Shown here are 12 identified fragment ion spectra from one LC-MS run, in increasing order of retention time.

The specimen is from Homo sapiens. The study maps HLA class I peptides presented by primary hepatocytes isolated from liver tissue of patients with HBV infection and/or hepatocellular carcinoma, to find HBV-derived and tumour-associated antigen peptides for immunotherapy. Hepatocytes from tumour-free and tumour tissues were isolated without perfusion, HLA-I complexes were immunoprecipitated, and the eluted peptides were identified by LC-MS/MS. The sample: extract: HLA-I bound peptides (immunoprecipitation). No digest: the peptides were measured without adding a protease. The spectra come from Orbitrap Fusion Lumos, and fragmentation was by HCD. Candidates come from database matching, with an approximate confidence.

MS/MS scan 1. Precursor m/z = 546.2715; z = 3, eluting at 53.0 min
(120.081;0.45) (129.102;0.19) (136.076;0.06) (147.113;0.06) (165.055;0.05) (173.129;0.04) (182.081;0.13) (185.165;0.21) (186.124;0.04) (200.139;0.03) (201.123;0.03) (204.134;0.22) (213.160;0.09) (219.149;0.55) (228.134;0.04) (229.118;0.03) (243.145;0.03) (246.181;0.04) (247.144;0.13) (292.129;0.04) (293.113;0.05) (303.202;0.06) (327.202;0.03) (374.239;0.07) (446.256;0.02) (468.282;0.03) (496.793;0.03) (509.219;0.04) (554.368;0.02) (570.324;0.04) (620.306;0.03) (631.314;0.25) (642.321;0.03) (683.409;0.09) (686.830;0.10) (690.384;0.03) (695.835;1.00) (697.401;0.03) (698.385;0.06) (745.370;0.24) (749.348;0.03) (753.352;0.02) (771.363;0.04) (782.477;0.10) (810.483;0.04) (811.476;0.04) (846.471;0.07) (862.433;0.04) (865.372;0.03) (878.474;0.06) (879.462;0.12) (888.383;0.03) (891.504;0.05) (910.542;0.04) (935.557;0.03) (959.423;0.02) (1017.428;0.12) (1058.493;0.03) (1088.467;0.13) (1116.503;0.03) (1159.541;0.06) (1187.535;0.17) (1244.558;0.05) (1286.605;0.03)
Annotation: [(147.11, "y1 +K"), (204.13, "y2 +G"), (303.20, "y3 +V"), (374.24, "y4 +A"), (620.31, "y6 +MD"), (749.35, "y7 +E"), (631.31, "y12^2"), (695.84, "y13^2 +E"), (745.37, "y14^2 +V"), (247.14, "b2 +FV"), (129.10, "y1-H2O"), (186.12, "y2-H2O"), (686.83, "y13-H2O^2"), (219.15, "a2"), (201.12, "int. VE-CO"), (228.13, "int. AVG"), (229.12, "int. VE"), (120.08, "imm F")]
Proposed sequence: FVEGAREVEMDAVGK
Est. probability: 99%

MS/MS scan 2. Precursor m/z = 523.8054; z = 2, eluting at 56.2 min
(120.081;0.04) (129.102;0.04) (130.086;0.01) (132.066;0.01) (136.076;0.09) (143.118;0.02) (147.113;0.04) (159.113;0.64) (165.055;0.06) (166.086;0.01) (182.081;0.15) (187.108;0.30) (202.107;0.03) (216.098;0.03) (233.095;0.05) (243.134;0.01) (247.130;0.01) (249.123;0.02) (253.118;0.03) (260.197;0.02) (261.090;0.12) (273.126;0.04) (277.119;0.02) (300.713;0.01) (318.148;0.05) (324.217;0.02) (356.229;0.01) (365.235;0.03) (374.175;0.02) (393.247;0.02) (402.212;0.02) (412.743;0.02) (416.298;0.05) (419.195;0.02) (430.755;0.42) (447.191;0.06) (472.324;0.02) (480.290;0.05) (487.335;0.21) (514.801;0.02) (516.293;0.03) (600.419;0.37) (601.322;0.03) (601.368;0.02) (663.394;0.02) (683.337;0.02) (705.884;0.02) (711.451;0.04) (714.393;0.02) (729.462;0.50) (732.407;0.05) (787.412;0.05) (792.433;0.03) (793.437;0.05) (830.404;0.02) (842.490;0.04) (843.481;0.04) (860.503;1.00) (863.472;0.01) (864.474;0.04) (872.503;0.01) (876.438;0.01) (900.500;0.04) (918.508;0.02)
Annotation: [(147.11, "y1 +K"), (260.20, "y2 +L"), (416.30, "y3 +R"), (487.34, "y4 +A"), (600.42, "y5 +L"), (300.71, "y5^2"), (729.46, "y6 +E"), (365.24, "y6^2"), (860.50, "y7 +M"), (430.76, "y7^2"), (480.29, "y8^2 +V"), (187.11, "b2 +SV"), (318.15, "b3 +M"), (447.19, "b4 +E"), (787.41, "b7 +LAR"), (900.50, "b8 +L"), (129.10, "y1-H2O"), (130.09, "y1-NH3"), (711.45, "y6-H2O"), (356.23, "y6-H2O^2"), (842.49, "y7-H2O"), (843.48, "y7-NH3"), (159.11, "a2"), (419.20, "a4"), (872.50, "a8"), (514.80, "precursor-H2O^2"), (233.10, "int. ME-CO"), (243.13, "int. EL"), (261.09, "int. ME"), (374.18, "int. MEL")]
Proposed sequence: SVMELARLK
Est. probability: 99%

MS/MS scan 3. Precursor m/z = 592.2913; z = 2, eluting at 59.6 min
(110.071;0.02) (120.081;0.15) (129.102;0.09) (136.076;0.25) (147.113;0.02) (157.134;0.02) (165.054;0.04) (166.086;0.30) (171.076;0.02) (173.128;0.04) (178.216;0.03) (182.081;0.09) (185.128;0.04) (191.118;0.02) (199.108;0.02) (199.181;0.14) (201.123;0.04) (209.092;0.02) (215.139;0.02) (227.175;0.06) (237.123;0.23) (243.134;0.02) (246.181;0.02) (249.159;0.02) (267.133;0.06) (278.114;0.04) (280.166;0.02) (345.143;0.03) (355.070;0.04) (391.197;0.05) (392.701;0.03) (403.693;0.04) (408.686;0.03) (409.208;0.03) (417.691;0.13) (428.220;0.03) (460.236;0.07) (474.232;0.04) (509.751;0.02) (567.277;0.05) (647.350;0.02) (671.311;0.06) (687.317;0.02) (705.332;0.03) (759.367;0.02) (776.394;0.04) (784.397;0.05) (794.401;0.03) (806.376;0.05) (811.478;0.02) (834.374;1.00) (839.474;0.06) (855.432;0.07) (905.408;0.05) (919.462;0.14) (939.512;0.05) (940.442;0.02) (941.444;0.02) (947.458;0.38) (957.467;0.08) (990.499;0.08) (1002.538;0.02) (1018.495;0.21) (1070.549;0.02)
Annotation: [(166.09, "y1 +F"), (237.12, "y2 +A"), (705.33, "b7"), (834.37, "b8 +E"), (417.69, "b8^2"), (947.46, "b9 +I"), (474.23, "b9^2"), (1018.50, "b10 +A"), (509.75, "b10^2"), (687.32, "b7-H2O"), (408.69, "b8-H2O^2"), (806.38, "a8"), (919.46, "a9"), (990.50, "a10"), (157.13, "int. IA-CO"), (185.13, "int. IA"), (215.14, "int. EI-CO"), (243.13, "int. EI"), (120.08, "imm F"), (136.08, "imm Y")]
Proposed sequence: YPRGGSSEIAF
Est. probability: 90%
Another precursor seems to contribute: ILYNIKQEY, charge 2, m/z 592.32; its peaks: y1 182.08, b2 227.18, y4 567.28, y6 794.40, y7 957.47, y8 1070.55

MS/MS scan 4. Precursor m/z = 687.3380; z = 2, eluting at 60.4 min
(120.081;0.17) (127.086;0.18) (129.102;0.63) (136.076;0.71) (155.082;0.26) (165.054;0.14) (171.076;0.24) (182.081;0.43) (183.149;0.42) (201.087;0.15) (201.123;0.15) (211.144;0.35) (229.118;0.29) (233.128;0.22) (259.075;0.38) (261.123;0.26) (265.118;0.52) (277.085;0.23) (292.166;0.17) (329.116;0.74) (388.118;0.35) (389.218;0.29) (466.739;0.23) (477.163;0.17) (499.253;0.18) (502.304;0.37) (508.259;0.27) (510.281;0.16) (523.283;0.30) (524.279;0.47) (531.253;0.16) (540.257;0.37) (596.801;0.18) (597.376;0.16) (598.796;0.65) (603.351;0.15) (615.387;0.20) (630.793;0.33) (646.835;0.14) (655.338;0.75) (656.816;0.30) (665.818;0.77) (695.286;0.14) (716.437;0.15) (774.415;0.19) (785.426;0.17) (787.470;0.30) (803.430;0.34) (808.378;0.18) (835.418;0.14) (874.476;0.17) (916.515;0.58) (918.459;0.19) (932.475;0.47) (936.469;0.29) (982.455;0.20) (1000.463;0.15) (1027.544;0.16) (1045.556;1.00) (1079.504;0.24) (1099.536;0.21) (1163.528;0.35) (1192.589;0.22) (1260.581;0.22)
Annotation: [(182.08, "y1 +Y"), (329.12, "y2 +M[+15.9949]"), (1000.46, "y8"), (1163.53, "y9 +Y"), (1260.58, "y10 +P"), (630.79, "y10^2"), (211.14, "b2 +LP"), (502.30, "b4 +YK"), (615.39, "b5 +I"), (716.44, "b6 +T"), (787.47, "b7 +A"), (916.52, "b8 +E"), (1045.56, "b9 +E"), (523.28, "b9^2"), (1192.59, "b10 +M[+15.9949]"), (596.80, "b10^2"), (265.12, "y2-CH4SO"), (695.29, "y6-CH4SO"), (808.38, "y7-CH4SO"), (936.47, "y8-CH4SO"), (982.46, "y8-H2O"), (1099.54, "y9-CH4SO"), (598.80, "y10-CH4SO^2"), (597.38, "b5-H2O"), (1027.54, "b9-H2O"), (183.15, "a2"), (655.34, "precursor-CH4SO^2"), (389.22, "int. PYK"), (477.16, "int. AEEM[+15.9949]"), (603.35, "int. PYKIT"), (136.08, "imm Y")]
Proposed sequence: LPYKITAEEM[+15.9949]Y
Est. probability: 99%

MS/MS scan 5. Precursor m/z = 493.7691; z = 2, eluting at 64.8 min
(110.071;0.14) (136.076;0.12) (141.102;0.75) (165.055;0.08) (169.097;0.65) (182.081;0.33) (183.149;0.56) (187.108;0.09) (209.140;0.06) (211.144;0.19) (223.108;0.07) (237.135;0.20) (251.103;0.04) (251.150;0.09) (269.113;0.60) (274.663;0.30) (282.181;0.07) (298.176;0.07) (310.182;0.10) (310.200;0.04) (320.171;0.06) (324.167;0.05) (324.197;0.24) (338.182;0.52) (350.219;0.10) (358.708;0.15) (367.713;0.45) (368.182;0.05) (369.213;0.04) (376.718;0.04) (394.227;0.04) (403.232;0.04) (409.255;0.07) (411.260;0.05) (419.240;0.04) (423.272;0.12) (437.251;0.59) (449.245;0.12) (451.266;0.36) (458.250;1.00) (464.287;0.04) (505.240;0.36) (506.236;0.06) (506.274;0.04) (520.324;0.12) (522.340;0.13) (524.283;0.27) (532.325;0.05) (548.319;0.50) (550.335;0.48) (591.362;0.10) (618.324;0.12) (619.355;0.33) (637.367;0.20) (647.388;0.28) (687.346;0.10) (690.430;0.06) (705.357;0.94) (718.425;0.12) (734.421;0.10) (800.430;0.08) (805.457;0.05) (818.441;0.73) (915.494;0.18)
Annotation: [(182.08, "y1 +Y"), (269.11, "y2 +S"), (368.18, "y3 +V"), (505.24, "y4 +H"), (618.32, "y5 +L"), (705.36, "y6 +S"), (818.44, "y7 +I"), (915.49, "y8 +P"), (458.25, "y8^2"), (169.10, "b2 +AP"), (282.18, "b3 +I"), (369.21, "b4 +S"), (619.36, "b6 +LH"), (310.18, "b6^2"), (718.43, "b7 +V"), (805.46, "b8 +S"), (403.23, "b8^2"), (251.10, "y2-H2O"), (687.35, "y6-H2O"), (800.43, "y7-H2O"), (449.25, "y8-H2O^2"), (464.29, "b5-H2O"), (394.23, "b8-H2O^2"), (141.10, "a2"), (591.36, "a6"), (690.43, "a7"), (183.15, "int. PI-CO"), (187.11, "int. VS"), (209.14, "int. HV-CO"), (211.14, "int. PI"), (237.14, "int. HV"), (251.15, "int. LH"), (298.18, "int. PIS"), (320.17, "int. SLH-H2O"), (324.17, "int. HVS"), (338.18, "int. SLH"), (350.22, "int. LHV"), (411.26, "int. PISL"), (437.25, "int. SLHV"), (451.27, "int. ISLH"), (548.32, "int. PISLH"), (647.39, "int. PISLHV"), (110.07, "imm H"), (136.08, "imm Y")]
Proposed sequence: APISLHVSY
Est. probability: 99%

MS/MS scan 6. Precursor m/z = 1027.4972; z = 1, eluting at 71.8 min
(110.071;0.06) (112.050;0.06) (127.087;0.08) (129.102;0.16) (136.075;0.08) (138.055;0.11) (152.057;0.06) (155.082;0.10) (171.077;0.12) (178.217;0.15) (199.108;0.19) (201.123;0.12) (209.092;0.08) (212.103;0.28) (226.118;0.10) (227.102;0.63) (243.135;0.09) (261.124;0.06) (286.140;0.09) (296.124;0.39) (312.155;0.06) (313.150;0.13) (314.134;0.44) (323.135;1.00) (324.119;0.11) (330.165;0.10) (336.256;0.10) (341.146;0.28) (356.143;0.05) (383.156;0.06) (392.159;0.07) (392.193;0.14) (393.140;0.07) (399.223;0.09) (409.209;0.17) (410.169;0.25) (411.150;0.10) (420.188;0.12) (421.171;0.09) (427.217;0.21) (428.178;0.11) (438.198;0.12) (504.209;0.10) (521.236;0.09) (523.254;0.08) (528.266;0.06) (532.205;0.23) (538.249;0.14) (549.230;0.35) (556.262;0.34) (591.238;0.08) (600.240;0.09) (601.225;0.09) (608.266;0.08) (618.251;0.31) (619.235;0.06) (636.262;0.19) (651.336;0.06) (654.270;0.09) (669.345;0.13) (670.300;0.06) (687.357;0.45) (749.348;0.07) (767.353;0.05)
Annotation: [(687.36, "y6"), (227.10, "b2 +EP"), (341.15, "b3 +N"), (438.20, "b4 +P"), (654.27, "b6 +ES"), (767.35, "b7 +L"), (243.14, "y2-H2O"), (669.35, "y6-H2O"), (420.19, "b4-H2O"), (421.17, "b4-NH3"), (549.23, "b5-H2O"), (636.26, "b6-H2O"), (749.35, "b7-H2O"), (199.11, "a2"), (313.15, "a3"), (296.12, "int. PES-H2O"), (312.16, "int. ESL-H2O"), (314.13, "int. PES"), (330.17, "int. ESL"), (427.22, "int. PESL"), (428.18, "int. NPES"), (556.26, "int. PESLE")]
Proposed sequence: EPNPESLEL
Est. probability: 99%

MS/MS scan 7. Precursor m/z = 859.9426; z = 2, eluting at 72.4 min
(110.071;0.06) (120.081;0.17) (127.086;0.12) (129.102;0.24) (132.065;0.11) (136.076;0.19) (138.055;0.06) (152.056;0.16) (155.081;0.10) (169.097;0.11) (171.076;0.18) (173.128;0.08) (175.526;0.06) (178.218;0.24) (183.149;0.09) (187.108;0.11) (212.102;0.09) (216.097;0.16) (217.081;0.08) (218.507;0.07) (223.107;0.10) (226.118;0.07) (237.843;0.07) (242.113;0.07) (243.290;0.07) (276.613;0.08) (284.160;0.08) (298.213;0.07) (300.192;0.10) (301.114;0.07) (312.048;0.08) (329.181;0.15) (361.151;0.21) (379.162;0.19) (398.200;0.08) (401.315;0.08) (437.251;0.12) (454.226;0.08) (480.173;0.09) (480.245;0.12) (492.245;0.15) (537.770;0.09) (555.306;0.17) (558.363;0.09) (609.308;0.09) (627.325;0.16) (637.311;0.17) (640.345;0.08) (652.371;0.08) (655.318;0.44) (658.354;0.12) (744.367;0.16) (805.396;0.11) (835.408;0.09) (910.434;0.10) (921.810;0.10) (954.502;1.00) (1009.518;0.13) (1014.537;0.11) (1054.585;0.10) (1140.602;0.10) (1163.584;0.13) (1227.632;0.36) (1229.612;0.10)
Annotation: [(300.19, "y3 +PAL"), (437.25, "y4 +H"), (744.37, "y7 +GYS"), (954.50, "y9 +PI"), (1140.60, "y11 +SV"), (1227.63, "y12 +S"), (379.16, "b3 +YSQ"), (492.25, "b4 +I"), (361.15, "b3-H2O"), (223.11, "a2"), (284.16, "int. SVP"), (329.18, "int. SQI"), (655.32, "int. PIGYSH"), (110.07, "imm H"), (136.08, "imm Y")]
Proposed sequence: YSQISSVPIGYSHPAL
Est. probability: 90%

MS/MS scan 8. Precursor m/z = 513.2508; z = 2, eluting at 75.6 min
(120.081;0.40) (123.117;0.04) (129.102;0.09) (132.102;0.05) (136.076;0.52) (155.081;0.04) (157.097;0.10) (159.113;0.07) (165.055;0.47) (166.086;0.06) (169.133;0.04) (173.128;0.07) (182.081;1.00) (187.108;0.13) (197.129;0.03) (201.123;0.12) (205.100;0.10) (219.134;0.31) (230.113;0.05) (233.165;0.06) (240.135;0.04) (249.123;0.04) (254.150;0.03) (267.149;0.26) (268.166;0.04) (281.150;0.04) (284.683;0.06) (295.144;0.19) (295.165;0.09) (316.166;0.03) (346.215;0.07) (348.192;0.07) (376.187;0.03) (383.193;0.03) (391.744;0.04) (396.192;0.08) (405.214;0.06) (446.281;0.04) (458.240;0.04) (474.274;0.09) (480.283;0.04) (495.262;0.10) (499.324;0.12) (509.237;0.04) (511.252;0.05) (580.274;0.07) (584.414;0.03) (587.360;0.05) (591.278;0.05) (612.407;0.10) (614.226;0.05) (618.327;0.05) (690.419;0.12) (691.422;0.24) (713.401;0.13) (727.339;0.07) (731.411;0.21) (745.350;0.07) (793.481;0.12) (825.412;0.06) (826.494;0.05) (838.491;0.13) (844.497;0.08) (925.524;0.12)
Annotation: [(182.08, "y1 +Y"), (281.15, "y2 +V"), (155.08, "b2 +GP"), (254.15, "b3 +V"), (383.19, "b4 +E"), (511.25, "b6 +GA"), (745.35, "b8 +FS"), (727.34, "b8-H2O"), (405.21, "int. AFSV"), (120.08, "imm F"), (136.08, "imm Y")]
Proposed sequence: GPVEGAFSVY
Est. probability: 99%

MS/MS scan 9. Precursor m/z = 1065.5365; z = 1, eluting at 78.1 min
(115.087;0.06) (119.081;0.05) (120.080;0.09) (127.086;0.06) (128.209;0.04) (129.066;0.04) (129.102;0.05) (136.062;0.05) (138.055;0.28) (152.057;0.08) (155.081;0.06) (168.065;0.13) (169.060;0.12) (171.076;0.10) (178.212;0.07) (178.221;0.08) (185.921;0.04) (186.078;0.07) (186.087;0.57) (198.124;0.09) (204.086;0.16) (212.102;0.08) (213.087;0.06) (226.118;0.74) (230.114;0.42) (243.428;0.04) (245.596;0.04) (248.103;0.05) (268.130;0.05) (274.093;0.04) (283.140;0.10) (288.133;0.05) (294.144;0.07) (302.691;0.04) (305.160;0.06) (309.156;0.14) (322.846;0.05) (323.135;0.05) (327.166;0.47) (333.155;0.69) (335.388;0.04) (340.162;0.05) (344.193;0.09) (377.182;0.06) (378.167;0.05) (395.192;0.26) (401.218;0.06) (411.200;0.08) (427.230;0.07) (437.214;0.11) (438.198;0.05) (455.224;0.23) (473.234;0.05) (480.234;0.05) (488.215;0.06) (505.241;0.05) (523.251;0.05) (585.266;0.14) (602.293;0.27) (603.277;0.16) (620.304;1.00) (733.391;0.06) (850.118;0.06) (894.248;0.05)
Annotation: [(294.14, "y2 +QF"), (395.19, "y3 +T"), (523.25, "y4 +Q"), (620.30, "y5 +P"), (733.39, "y6 +L"), (186.09, "b2 +GQ"), (333.16, "b3 +F"), (377.18, "y3-H2O"), (505.24, "y4-H2O"), (602.29, "y5-H2O"), (603.28, "y5-NH3"), (305.16, "a3"), (309.16, "int. PQT-H2O"), (327.17, "int. PQT"), (455.22, "int. PQTQ"), (120.08, "imm F")]
Proposed sequence: GQFLPQTQF
Est. probability: 99%

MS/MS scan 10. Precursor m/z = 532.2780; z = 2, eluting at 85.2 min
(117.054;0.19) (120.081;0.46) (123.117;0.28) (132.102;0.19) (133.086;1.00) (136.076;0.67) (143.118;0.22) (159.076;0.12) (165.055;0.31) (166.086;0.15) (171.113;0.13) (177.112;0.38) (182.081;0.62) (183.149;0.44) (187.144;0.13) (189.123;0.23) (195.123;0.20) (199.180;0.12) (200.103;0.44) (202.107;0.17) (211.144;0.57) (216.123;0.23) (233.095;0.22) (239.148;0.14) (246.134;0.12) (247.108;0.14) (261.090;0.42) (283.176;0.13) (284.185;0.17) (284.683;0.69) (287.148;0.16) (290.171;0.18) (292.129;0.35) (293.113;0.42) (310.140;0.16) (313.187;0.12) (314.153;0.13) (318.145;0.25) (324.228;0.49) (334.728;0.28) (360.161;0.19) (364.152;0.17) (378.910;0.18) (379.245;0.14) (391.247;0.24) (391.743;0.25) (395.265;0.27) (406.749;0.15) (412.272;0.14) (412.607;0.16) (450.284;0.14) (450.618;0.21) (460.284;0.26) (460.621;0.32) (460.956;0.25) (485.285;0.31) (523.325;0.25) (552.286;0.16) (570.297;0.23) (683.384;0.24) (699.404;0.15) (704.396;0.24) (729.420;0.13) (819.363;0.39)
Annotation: [(182.08, "y1 +Y"), (310.14, "y2 +Q"), (704.40, "y6"), (261.09, "b2 +EM"), (360.16, "b3 +V"), (570.30, "b5 +PI"), (683.38, "b6 +I"), (292.13, "y2-H2O"), (293.11, "y2-NH3"), (364.15, "y3-NH3"), (552.29, "b5-H2O"), (233.10, "a2"), (313.19, "int. IAQ"), (324.23, "int. PII"), (395.27, "int. PIIA"), (523.33, "int. PIIAQ"), (136.08, "imm Y")]
Proposed sequence: EMVPIIAQY
Est. probability: 99%

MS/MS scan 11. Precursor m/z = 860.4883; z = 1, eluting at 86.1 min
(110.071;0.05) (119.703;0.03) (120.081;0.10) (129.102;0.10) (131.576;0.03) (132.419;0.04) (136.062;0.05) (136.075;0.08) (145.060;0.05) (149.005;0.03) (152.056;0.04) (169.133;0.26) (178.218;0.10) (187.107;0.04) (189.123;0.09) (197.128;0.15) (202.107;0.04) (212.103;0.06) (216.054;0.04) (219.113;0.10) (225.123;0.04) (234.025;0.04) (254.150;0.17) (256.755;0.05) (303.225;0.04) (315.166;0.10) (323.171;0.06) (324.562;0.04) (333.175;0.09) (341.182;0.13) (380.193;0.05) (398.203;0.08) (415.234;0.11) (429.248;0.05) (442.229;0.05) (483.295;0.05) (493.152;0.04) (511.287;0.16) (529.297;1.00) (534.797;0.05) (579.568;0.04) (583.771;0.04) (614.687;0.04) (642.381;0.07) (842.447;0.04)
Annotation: [(189.12, "y2 +GL"), (333.18, "y4 +GS"), (529.30, "y6 +PV"), (642.38, "y7 +I"), (219.11, "b2 +FA"), (429.25, "b4 +IP"), (315.17, "y4-H2O"), (511.29, "y6-H2O"), (145.06, "int. GS"), (169.13, "int. PV-CO"), (197.13, "int. PV"), (254.15, "int. PVG"), (341.18, "int. PVGS"), (398.20, "int. PVGSG"), (120.08, "imm F")]
Proposed sequence: FAIPVGSGL
Est. probability: 99%

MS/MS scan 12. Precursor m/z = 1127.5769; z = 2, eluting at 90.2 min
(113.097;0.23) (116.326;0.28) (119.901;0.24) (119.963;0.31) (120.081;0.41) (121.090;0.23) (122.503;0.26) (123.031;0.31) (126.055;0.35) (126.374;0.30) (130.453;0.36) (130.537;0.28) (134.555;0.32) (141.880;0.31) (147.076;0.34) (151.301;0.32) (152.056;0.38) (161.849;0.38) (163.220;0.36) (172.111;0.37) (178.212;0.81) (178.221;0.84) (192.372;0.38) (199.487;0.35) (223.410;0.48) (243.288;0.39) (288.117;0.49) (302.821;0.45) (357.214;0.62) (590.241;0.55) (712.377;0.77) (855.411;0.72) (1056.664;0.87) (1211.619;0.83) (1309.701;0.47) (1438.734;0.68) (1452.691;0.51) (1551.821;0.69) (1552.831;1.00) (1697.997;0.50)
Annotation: [(147.08, "y1 +Q"), (357.21, "y3 +PL"), (712.38, "y6 +HFA"), (1211.62, "y11"), (1438.73, "y13 +NI"), (1551.82, "y14 +L"), (590.24, "b6"), (288.12, "int. SEA"), (120.08, "imm F"), (1552.83, "y14 13C")]
Proposed sequence: SSQSEALLNITNNGIHFAPLQ
Est. probability: 90%